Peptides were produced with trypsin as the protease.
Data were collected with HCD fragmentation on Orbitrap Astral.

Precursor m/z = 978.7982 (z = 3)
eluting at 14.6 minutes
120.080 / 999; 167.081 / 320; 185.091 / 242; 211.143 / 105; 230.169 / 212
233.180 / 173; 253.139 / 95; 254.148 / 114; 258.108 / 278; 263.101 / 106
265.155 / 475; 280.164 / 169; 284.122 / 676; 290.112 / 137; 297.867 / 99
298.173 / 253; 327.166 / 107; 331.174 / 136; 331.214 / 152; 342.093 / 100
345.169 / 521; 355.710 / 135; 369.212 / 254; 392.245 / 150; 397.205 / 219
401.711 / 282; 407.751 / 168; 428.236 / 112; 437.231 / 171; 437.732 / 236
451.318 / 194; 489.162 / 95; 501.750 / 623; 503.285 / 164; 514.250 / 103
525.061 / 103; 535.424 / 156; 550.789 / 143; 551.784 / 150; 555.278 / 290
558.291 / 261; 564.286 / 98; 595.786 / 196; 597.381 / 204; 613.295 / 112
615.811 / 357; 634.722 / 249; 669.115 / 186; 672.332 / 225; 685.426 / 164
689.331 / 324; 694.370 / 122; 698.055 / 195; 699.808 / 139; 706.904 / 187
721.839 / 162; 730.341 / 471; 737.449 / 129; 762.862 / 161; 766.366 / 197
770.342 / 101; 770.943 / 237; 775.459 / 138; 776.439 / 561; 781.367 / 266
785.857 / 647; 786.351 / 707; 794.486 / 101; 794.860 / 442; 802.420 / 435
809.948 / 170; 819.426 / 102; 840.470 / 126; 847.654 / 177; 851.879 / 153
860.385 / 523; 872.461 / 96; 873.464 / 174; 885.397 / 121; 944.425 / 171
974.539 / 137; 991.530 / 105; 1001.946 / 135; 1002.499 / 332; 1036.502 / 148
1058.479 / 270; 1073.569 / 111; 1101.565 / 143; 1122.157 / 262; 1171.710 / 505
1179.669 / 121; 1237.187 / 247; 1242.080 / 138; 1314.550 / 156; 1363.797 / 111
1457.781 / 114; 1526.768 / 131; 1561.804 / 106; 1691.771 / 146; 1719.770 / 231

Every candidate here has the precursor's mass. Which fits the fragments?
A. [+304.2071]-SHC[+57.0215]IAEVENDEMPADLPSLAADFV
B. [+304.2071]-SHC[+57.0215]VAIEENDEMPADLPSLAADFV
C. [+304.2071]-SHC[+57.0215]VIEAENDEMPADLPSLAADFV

A - [+304.2071]-SHC[+57.0215]IAEVENDEMPADLPSLAADFV. Matched b and y ions by option: 20 for A, 14 for B and 14 for C.

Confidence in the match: 99%
Matched peaks: 265.16 [y2 +FV]; 819.43 [y8]; 392.25 [b1 +[+304.2071]-S]; 689.33 [b3 +HC[+57.0215]]; 345.17 [b3^2]; 802.42 [b4 +I]; 401.71 [b4^2]; 873.46 [b5 +A]; 437.23 [b5^2]; 1002.50 [b6 +E]; 501.75 [b6^2]; 1101.57 [b7 +V]; 615.81 [b8^2 +E]; 730.34 [b10^2 +ND]; 794.86 [b11^2 +E]; 1719.77 [b12 +M]; 860.39 [b12^2]; 944.43 [b14^2 +PA]; 1001.95 [b15^2 +D]; 1058.48 [b16^2 +L]; 721.84 [b10-NH3^2]; 785.86 [b11-H2O^2]; 786.35 [b11-NH3^2]; 851.88 [b12-NH3^2]; 1073.57 [a7]; 1691.77 [a12]; 167.08 [internal-PS-H2O]; 185.09 [internal-PS]; 211.14 [internal-LP]; 258.11 [internal-AAD]; 263.10 [internal-DF]; 280.16 [internal-LPS-H2O]; 284.12 [internal-PAD]; 298.17 [internal-LPS]; 369.21 [internal-PSLA]; 397.21 [internal-PADL]; 555.28 [internal-PSLAAD]; 120.08 [immonium F]